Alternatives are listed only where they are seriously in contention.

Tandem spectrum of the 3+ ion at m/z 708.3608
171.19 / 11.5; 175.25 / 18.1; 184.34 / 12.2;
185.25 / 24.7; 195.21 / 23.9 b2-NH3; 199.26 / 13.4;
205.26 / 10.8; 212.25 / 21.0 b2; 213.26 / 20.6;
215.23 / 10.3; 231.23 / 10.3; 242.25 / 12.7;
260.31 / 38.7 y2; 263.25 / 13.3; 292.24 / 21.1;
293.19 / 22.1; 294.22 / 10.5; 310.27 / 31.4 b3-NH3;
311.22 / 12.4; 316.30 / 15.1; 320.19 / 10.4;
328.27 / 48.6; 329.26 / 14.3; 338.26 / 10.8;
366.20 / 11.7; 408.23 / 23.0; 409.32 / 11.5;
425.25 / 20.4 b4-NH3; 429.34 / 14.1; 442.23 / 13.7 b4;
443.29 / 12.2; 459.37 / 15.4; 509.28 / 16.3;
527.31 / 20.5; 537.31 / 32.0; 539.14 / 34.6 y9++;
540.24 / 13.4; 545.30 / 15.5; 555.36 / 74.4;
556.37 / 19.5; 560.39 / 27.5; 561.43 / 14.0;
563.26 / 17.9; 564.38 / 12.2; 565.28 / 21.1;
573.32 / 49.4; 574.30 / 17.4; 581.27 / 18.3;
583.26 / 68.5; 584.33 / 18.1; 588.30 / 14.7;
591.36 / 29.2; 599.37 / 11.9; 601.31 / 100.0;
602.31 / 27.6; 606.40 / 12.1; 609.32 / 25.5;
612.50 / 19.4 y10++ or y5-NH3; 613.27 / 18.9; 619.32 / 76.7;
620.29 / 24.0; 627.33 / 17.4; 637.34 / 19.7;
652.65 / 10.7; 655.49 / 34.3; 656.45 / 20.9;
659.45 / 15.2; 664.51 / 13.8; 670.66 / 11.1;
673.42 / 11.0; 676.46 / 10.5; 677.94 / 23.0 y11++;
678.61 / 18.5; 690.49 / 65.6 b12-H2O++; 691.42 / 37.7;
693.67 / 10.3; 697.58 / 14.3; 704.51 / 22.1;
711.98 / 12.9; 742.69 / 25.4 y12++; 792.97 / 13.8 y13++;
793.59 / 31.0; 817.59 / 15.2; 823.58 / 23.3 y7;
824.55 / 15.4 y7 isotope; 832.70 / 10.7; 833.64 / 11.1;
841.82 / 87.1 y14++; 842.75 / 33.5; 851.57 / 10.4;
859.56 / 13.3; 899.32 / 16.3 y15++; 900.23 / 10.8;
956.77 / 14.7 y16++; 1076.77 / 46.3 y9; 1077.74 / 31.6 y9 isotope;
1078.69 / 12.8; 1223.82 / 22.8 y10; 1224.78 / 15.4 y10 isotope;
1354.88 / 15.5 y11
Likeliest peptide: NPDDPTEMFPRPPQQILK
Assignment confidence: 99%
Modifications: none | Precursor error: +4.2 ppm | Bonds covered: 10 of 17 | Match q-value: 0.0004 | Residues the ladder does not order: N1-P2, P10-R11, P12-I16, L17-K18

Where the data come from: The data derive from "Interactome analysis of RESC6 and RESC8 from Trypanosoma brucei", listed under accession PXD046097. This sample is of Trypanosoma brucei origin. Sample details: strain: procyclic form 29-13; material: mitochondrial extract; extract: streptavidin pulldown of biotinylated proteins; genotype: RESC8-TurboID, RESC14 RNAi. Proteins were subjected to digestion with trypsin. Precursors were fragmented using HCD; instrument: Orbitrap Fusion Lumos. Low-resolution MS/MS; allow 0.5 m/z on fragment masses.